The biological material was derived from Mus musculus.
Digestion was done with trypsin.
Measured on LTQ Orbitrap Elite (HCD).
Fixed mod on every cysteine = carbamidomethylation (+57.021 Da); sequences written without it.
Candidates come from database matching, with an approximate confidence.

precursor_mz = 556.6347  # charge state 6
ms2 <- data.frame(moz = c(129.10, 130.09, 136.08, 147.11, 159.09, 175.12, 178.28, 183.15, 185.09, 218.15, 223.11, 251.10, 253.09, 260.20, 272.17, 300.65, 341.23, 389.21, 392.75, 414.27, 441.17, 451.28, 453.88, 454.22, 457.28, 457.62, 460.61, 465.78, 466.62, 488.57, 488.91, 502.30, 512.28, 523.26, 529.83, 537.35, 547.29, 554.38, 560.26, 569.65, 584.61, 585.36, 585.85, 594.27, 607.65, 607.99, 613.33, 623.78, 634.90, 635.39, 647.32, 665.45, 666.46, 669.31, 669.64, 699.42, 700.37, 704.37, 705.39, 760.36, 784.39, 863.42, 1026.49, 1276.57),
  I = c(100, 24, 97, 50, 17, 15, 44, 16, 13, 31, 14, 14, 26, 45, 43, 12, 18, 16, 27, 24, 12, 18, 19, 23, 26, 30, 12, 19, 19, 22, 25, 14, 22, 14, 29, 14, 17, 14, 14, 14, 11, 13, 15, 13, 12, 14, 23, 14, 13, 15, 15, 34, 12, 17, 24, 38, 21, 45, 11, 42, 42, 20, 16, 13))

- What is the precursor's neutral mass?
  Applying (m/z − 1.00728) × 6 yields 3333.765 Da.

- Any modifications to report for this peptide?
  Negative.

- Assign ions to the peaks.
  y1-18 = 129.10, y1-17 = 130.09, Imm-Y = 136.08, y1 = 147.11, y2 = 260.20, b3 = 341.23, b7-18^2+ = 392.75, internal STHD = 441.17, b8^2+ = 465.78, b12^3+ = 466.62, y4 = 512.28, b9^2+ = 529.83, b5 = 537.35, y5 = 613.33, b11^2+ = 634.90, b6 = 665.45, b12^2+ = 699.42, y6 = 700.37, y7 = 863.42, y8 = 1026.49

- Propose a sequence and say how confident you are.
  LARPVKHQKPLEPSVQLHSYYYSTHDLK
Reliability: 99%
Runners-up: none found

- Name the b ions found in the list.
  b3, b5, b6, b8, b9, b11 and b12.

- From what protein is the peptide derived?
  Tudor domain-containing protein 6 (Tdrd6, P61407), residues 961 to 988.